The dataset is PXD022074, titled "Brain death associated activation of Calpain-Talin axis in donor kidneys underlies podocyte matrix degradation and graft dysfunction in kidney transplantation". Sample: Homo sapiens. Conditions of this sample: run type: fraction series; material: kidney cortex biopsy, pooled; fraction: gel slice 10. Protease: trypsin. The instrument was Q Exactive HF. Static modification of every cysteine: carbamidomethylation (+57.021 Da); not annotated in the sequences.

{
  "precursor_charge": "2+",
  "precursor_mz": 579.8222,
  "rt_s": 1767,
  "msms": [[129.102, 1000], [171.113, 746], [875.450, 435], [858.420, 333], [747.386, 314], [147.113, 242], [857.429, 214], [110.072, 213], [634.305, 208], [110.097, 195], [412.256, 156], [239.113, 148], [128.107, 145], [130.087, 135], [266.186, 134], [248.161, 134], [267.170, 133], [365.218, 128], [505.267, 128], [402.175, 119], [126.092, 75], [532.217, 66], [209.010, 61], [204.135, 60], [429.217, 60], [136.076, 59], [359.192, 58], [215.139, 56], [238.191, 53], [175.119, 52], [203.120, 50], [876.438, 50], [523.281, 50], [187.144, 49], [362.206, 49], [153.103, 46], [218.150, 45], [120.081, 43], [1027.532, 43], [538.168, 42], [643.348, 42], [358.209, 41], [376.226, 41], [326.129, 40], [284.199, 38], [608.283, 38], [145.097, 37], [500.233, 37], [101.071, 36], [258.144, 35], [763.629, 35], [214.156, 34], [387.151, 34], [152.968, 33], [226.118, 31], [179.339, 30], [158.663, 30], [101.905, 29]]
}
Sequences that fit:
1. (ac)-LKQIEEQTK (prob. 50%)
2. LK(ac)QIEEQTK (prob. 40%)
The peaks do not settle the modification site.
Source protein: Moesin (MSN, P26038)
Position in protein: 351-359
Fragment matches for the first candidate:
101.071 → imm(Q)
128.107 → a1+
129.102 → y1-H2O+
130.087 → y1-NH3+
147.113 → y1+
248.161 → y2+
266.186 → b2-H2O+
267.170 → b2-NH3+
284.199 → b2+
358.209 → y3-H2O+
359.192 → y3-NH3+
387.151 → int. EEQ
412.256 → b3+
429.217 → y7-H2O++
500.233 → int. QIEE
505.267 → y4+
634.305 → y5+
747.386 → y6+
857.429 → y7-H2O+
858.420 → y7-NH3+
875.450 → y7+